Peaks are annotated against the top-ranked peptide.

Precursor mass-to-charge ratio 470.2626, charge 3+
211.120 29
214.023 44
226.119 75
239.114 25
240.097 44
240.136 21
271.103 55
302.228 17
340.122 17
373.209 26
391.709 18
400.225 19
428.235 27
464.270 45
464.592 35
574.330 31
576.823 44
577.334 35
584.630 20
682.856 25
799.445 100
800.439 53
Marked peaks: -
Peptide candidates: no confident match
Precursor neutral mass: 1407.766 Da

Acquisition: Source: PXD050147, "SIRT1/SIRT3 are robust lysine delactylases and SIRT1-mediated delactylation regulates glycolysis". The sample derives from Homo sapiens. Recorded for this sample: strain: HepG2; material: cells; health: hepatoblastoma; genotype: SIRT1 knockout; extract: lysine lactylation peptide enrichment (pan anti-Kla). Proteolysis: trypsin. Precursors were fragmented using HCD; instrument: Q Exactive HF.